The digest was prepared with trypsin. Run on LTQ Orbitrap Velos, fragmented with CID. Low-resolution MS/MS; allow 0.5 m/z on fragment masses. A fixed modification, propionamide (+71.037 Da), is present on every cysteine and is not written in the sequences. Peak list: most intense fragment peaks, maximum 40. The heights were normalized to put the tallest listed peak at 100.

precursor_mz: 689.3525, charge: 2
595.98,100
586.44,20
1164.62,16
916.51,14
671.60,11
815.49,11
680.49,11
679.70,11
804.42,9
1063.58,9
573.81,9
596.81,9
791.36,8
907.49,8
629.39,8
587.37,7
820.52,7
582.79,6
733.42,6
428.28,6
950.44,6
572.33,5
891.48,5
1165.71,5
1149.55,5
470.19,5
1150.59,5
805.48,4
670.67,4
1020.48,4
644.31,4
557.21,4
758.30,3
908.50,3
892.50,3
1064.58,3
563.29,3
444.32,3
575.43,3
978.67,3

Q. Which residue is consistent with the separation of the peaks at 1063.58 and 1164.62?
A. Gap of 101.04 observed, consistent with residue mass 101.05 for threonine (T).

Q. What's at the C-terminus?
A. Lysine, i.e. K.

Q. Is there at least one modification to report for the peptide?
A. No, nothing to report.

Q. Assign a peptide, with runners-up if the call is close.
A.
1. NVTFTGEGGSPLAK, confident

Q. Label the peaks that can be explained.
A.
* 428.28 = y4
* 572.33 = y6
* 629.39 = y7
* 815.49 = y9
* 916.51 = y10
* 1063.58 = y11
* 1164.62 = y12
* 582.79 = y12^2
* 563.29 = b5
* 950.44 = b10
* 573.81 = y12-H2O^2
* 444.32 = b4-H2O
* 680.49 = precursor-H2O^2
* 1064.58 = y11+i
* 1165.71 = y12+i

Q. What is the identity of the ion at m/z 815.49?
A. The peak at m/z 815.49 comes from y9, that is, the last 9 residues (GEGGSPLAK), charge 1+.

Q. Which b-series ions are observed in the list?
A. b5 and b10.

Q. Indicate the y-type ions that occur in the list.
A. y4, y6, y7, y9, y10, y11 and y12.

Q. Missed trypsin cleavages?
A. Zero.